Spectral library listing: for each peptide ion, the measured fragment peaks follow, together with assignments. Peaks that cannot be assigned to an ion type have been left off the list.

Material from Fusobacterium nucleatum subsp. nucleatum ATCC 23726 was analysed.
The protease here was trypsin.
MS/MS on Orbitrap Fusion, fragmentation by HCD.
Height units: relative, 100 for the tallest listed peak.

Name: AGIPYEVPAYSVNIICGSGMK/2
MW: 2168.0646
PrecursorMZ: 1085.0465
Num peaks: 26
261.124 47 y2-NH3
278.151 5 y2
327.203 10 internal VNI
332.161 9 internal PAY
339.204 5 b4
390.167 100 internal PYE
392.182 6 internal YEV
414.236 5 internal SVNI
419.193 6 internal PAYS
479.229 7 y5
489.236 30 internal PYEV
582.239 18 y6
603.315 7 a6
631.311 5 b6
632.306 15 internal PAYSVN
695.324 21 y7
808.407 8 y8
834.416 23 y16++
922.451 18 y9
1021.520 6 y10
1108.550 14 y11
1271.615 9 y12
1342.651 6 y13
1422.689 6 y14-NH3
1439.707 87 y14
1538.775 8 y15
Confidence: near certain

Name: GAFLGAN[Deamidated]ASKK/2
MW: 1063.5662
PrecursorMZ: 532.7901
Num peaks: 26
120.081 100 imm F
129.066 5 b2
129.102 33 y1-H2O
130.086 6 y1-NH3
147.113 13 y1
171.113 7 internal LG
216.135 10 internal SK
233.165 30 internal FL-CO
242.151 2 internal LGA
244.093 5 internal GAN[Deamidated]
261.160 6 internal FL
274.104 3 internal N[Deamidated]AS
275.208 9 y2
276.135 36 b3
287.173 2 internal ASK
315.131 4 internal GAN[Deamidated]A
362.241 9 y3
395.228 4 y8++
433.278 12 y4
468.762 3 y9++
548.306 7 y5
619.343 8 y6
658.354 5 y7-H2O
676.364 84 y7
789.448 29 y8
936.517 5 y9
Confidence: near certain

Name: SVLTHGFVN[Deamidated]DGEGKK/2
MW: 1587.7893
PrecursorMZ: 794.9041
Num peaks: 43
147.113 33 y1
159.113 56 a2
186.124 58 internal GK
187.108 65 b2
195.088 23 internal HG
211.119 10 internal TH-CO
215.139 20 internal LT
239.114 25 internal TH
244.093 18 internal GEG
275.208 22 y2
296.135 10 internal THG
300.192 25 b3
332.230 45 y3
342.157 12 internal HGF
383.229 10 b4-H2O
401.240 12 b4
441.226 10 internal HGFV
510.304 24 a5
518.294 59 y5
520.289 20 b5-H2O
538.299 16 b5
556.252 15 b11-NH3++
585.781 10 y11-H2O++
594.787 51 y11++
595.326 11 b6
615.311 13 y6-H2O
633.322 65 y6
645.311 16 y12++
701.853 10 y13++
714.396 15 a7
730.338 14 y7-H2O
742.389 27 b7
748.349 83 y7
841.459 24 b8
847.418 31 y8
956.488 16 b9
994.485 18 y9
1033.499 13 y10-H2O
1051.508 100 y10
1170.555 11 y11-H2O
1188.568 38 y11
1257.579 13 b12
1289.615 17 y12
Confidence: near certain

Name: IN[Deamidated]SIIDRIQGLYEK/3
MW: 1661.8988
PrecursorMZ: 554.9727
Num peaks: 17
147.113 100 y1
201.124 16 a2
229.118 20 b2
258.145 62 y2-H2O
276.155 38 y2
298.140 26 b3-H2O
439.219 37 y3
609.328 31 y5
617.846 29 y10++
674.390 19 y11++
717.903 38 y12++
775.416 90 y13++
1006.570 19 y8
1083.618 38 a10
1111.611 52 b10
1121.594 17 y9
1234.681 23 y10
Confidence: near certain